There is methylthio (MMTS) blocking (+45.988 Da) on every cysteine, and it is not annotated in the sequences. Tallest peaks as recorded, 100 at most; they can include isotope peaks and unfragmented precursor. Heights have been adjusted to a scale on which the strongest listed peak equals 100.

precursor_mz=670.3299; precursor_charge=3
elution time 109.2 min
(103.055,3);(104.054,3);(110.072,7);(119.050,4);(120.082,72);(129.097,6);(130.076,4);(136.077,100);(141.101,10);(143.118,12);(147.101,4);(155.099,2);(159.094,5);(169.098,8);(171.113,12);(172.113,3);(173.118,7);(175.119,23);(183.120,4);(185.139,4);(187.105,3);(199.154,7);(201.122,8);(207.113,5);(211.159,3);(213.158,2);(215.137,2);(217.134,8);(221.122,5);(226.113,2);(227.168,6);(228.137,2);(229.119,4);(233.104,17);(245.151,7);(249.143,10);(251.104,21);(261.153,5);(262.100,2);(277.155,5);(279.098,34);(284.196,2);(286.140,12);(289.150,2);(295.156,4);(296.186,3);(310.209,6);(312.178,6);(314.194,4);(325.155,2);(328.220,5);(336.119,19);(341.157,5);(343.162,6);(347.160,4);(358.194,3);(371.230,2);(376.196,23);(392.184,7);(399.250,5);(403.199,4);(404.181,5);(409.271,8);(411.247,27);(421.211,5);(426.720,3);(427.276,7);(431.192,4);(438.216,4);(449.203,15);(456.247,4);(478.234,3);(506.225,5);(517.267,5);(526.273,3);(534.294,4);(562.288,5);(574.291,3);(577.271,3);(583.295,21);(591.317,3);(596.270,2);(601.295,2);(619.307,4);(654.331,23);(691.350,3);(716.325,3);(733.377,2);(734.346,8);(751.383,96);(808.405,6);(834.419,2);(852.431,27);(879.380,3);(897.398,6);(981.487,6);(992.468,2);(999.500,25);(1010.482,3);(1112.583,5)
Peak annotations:
136.08 imm(Y)
751.38 y7
120.08 imm(F)
279.10 b2
411.25 y3
852.43 y8
999.50 y9
376.20 y7^2
175.12 y1
654.33 y6
251.10 a2
583.30 y5
336.12 int(GDY)
449.20 b4
286.14 int(DLG)
143.12 int(LG-CO)
171.11 int(LG)
141.10 int(PA-CO)
201.12 int(DL-CO)
169.10 int(PA)
392.18 b3
110.07 imm(H)
981.49 y9-H2O
343.16 int(GIGD)
312.18 y2
897.40 b8
1112.58 y10
277.16 int(YL)
421.21 a4
562.29 b5
534.29 a5
229.12 int(DL)
619.31 b6
431.19 b4-H2O
526.27 y4
577.27 int(PAGDVH)
716.33 b7-H2O
591.32 a6
426.72 y8^2
1010.48 b9
879.38 b8-H2O
284.20 int(LGI)
733.38 y7-H2O
834.42 y8-H2O
601.30 b6-H2O
992.47 b9-H2O
Top hit: YDLGIGDYLFTPAGDVHR
Confidence: 0.99
Alternatives: nothing close
Calculated mass: 2007.9690 Da | Bond coverage: 15 of 17 | Order not shown by the fragments: Y1-D2, D7-Y8

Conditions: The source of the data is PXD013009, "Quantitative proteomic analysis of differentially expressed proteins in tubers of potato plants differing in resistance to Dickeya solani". Sample from Solanum tuberosum. Experimental condition: material: tuber tissue. Protein digestion was performed with trypsin. Note that the instrument was Q Exactive.